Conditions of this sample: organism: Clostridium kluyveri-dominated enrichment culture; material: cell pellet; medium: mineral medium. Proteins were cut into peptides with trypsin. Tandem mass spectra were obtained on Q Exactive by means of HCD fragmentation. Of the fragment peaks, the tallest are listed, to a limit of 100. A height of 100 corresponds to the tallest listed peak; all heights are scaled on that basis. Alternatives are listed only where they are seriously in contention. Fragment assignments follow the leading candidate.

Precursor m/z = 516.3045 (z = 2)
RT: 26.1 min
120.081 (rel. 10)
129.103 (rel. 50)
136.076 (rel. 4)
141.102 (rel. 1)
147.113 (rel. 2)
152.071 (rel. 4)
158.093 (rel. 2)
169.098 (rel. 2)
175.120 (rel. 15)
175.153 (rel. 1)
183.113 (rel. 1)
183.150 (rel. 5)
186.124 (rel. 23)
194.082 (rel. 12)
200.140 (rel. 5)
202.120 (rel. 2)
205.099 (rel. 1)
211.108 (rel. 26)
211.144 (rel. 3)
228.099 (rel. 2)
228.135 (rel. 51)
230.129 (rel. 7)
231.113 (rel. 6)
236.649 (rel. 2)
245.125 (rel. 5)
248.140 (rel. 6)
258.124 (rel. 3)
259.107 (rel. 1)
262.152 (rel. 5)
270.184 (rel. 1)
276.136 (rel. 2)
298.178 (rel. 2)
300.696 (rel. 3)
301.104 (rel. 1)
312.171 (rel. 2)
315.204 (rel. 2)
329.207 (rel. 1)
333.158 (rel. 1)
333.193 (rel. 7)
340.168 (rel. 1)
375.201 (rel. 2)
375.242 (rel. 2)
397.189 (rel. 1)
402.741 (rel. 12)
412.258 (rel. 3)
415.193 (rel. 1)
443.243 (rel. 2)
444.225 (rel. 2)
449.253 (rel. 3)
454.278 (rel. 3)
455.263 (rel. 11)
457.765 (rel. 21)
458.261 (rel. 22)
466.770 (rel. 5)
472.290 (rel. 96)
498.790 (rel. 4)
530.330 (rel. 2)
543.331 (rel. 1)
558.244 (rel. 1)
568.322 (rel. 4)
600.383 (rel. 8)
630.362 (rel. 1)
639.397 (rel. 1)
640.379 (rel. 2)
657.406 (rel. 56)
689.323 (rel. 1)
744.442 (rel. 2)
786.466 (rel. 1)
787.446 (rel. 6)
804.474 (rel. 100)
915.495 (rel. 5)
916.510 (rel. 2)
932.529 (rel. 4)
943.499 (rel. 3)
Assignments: Imm-F = 120.081 | y1-NH3 = 158.093 | y1 = 175.120 | internal-PI-CO = 183.150 | internal-GK = 186.124 | a2 = 200.140 | internal-FG = 205.099 | b2-NH3 = 211.108 | internal-PI = 211.144 | b2 = 228.135 | y4(2+) = 236.649 | y2-NH3 = 245.125 | internal-QF-CO = 248.140 | y2 = 262.152 | internal-QF = 276.136 | internal-PIS = 298.178 | y5(2+) = 300.696 | y6(2+) = 329.207 | internal-QFG = 333.158 | internal-FGK = 333.193 | b3 = 375.201 | y7(2+) = 402.741 | y4-H2O = 454.278 | y4-NH3 = 455.263 | y8-H2O(2+) = 457.765 | y8-NH3(2+) = 458.261 | y8(2+) = 466.770 | y4 = 472.290 | y5 = 600.383 | y6-H2O = 639.397 | y6-NH3 = 640.379 | y6 = 657.406 | y7-H2O = 786.466 | y7-NH3 = 787.446 | y7 = 804.474 | y8 = 932.529
Likeliest peptide: VQFGKPISR
Certainty: almost certain, 99%
PTMs: none | Molecular formula: C47H78N14O12 | Calculated monoisotopic mass: 1030.5924 Da | Stretches of unproven order: P6-I7